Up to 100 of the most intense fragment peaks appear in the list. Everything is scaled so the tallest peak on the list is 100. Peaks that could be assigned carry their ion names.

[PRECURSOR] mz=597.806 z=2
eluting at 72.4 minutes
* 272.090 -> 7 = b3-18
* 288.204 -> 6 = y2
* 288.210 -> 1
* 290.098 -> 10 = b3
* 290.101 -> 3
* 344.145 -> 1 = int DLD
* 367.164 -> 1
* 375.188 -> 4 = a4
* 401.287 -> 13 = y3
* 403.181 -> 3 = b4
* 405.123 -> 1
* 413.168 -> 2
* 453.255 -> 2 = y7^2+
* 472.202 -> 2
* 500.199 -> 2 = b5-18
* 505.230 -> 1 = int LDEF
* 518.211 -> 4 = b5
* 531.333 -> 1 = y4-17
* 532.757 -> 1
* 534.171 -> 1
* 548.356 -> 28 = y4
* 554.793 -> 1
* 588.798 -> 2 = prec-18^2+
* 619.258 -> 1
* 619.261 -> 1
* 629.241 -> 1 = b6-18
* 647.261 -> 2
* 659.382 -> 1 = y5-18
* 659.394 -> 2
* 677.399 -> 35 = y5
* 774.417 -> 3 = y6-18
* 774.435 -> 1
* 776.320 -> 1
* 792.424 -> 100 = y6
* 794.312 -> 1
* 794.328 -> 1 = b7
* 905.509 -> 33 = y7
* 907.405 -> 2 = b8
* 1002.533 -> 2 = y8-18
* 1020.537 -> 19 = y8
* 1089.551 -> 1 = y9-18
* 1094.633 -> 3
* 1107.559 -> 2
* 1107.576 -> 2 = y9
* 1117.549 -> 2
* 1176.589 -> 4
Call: SSDLDEFILR
Confidence: confident, 99%
Could also be: none
Modified residues: none
Molecular formula: C52H83N13O19
Explained intensity: 90%
Bond coverage: 8 of 9
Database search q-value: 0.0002
Protein match: Internal (Core) protein (A0A6M4B765)
Stretches of unproven order: L9-R10

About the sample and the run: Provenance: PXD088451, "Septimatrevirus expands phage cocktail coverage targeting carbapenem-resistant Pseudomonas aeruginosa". The enzyme used for digestion was trypsin. Instrument = timsTOF HT.